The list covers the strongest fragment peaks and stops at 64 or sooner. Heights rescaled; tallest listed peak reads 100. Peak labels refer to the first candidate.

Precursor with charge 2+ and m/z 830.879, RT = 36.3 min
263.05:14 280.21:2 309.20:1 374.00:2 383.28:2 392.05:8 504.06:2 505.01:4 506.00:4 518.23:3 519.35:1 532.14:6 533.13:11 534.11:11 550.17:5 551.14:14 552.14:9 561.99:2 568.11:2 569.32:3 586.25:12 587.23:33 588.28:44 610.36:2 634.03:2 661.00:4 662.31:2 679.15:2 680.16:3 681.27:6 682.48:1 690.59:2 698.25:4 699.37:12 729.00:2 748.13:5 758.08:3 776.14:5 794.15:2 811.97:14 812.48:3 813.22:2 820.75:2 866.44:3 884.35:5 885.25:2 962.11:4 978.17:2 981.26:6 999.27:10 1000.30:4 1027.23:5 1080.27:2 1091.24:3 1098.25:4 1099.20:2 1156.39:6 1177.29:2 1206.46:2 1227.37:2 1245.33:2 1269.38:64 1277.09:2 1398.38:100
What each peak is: y2 (263.05), y3-H2O (374.00), y3 (392.05), a5 (504.06), y4 (505.01), b5 (532.14), b8 (813.22), a10 (999.27), b10 (1027.23), b11 (1156.39), b12 (1269.38), b13 (1398.38)
First choice: TMLADSGHDVEIEPF (near certain, 99%)
PTMs: none; Molecular formula: C72H109N17O26S; Matched intensity: 44%; Bonds covered: 6 of 14; Neutral mass: 1659.743 Da; Order taken from the database: T1-D5, S6-H8, D9-V10, P14-F15

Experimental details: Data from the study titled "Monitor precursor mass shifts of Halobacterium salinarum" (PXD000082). Species listed for the study: Halobacterium salinarum and Homo sapiens. Digestion enzyme: trypsin. Instrument: LTQ Orbitrap (fragmentation by CID). Fragments were measured at unit resolution, so match them within 0.5 m/z.